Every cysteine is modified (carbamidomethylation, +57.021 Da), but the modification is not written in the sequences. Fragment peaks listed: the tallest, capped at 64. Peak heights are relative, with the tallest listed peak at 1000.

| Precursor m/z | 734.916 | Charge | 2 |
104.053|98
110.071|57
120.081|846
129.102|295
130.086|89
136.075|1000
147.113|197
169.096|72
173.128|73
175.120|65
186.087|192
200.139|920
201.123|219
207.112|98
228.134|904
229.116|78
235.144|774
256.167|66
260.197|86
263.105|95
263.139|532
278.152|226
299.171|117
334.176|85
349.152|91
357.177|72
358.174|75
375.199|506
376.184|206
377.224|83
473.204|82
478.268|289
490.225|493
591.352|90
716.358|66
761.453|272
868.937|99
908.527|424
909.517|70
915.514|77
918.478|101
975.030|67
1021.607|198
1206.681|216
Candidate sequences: {"VYANLFGLLTVMK": "confident, 99%"}
PTMs: none
Formula: C70H113N15O17S
Matched intensity: 81%
Backbone bonds with an ion: 10 of 12
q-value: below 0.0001
Source protein: Argininosuccinate lyase (argH, Q8DVX5)
Taxon: Streptococcus mutans
Measured neutral mass: 1467.817 Da
Stretches of unproven order: V1-Y2, G7-L8
Peak labels: imm M 104.053 | imm F 120.081 | y1-H2O 129.102 | y1-NH3 130.086 | imm Y 136.075 | y1 147.113 | internal TV-CO 173.128 | internal AN 186.087 | internal NL-CO 200.139 | internal TV 201.123 | internal NL 228.134 | a2 235.144 | b2 263.139 | y2 278.152 | internal ANL 299.171 | b3 334.176 | internal YAN 349.152 | internal NLF 375.199 | y3 377.224 | y4 478.268 | y5 591.352 | y7 761.453 | y8 908.527 | y9 1021.607 | y11 1206.681

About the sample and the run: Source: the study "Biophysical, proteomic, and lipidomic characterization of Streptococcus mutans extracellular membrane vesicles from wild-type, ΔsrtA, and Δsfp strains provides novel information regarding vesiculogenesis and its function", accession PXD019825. The analysed material came from Streptococcus mutans serotype C. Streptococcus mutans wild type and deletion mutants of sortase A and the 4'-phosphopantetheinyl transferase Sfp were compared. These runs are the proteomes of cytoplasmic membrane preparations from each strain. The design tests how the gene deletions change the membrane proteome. The sample: material: cytoplasmic membrane; medium: Terleckyj defined medium; genotype: srtA deletion. Protease used: trypsin. These spectra were measured on Q Exactive HF.